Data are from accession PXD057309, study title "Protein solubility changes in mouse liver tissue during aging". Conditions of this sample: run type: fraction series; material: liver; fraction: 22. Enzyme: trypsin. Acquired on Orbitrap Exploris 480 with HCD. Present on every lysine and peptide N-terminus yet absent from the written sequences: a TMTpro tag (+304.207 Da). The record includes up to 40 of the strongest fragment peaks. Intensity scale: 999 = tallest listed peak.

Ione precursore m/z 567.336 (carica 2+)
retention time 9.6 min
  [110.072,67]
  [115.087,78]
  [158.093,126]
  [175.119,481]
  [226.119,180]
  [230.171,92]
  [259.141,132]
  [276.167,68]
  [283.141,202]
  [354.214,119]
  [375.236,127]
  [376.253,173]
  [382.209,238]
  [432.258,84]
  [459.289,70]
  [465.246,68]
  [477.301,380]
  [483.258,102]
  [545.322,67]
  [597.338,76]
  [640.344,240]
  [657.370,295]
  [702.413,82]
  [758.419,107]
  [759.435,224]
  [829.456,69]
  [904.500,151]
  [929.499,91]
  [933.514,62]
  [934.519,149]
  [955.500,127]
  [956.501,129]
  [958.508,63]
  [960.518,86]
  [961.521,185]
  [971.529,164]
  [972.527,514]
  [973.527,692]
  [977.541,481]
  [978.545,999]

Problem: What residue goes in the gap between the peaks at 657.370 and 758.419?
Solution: A gap of 101.049 fits threonine (T), residue mass 101.048.

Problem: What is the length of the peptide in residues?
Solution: Residue count: 8.

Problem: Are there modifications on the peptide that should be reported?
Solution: No modification to report.

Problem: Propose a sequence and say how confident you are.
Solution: ATPQGVTR
Confidence in the match: high

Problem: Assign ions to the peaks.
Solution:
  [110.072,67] [?]
  [115.087,78] [?]
  [158.093,126] [y1-NH3+]
  [175.119,481] [y1+]
  [226.119,180] [?]
  [230.171,92] [?]
  [259.141,132] [y2-NH3+]
  [276.167,68] [y2+]
  [283.141,202] [internal PQG]
  [354.214,119] [?]
  [375.236,127] [y3+]
  [376.253,173] [b1+]
  [382.209,238] [internal PQGV]
  [432.258,84] [y4+]
  [459.289,70] [b2-H2O+]
  [465.246,68] [?]
  [477.301,380] [b2+]
  [483.258,102] [internal PQGVT]
  [545.322,67] [?]
  [597.338,76] [?]
  [640.344,240] [y6-NH3+]
  [657.370,295] [y6+]
  [702.413,82] [b4+]
  [758.419,107] [y7+]
  [759.435,224] [b5+]
  [829.456,69] [?]
  [904.500,151] [?]
  [929.499,91] [?]
  [933.514,62] [?]
  [934.519,149] [?]
  [955.500,127] [?]
  [956.501,129] [?]
  [958.508,63] [?]
  [960.518,86] [?]
  [961.521,185] [?]
  [971.529,164] [?]
  [972.527,514] [?]
  [973.527,692] [?]
  [977.541,481] [?]
  [978.545,999] [?]

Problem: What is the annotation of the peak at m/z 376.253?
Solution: Peak at m/z 376.253, assigned b1+: the first residue (A), charge 1+.

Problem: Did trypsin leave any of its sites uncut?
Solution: The peptide contains none.

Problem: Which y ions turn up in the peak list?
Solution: y1, y2, y3, y4, y6 and y7.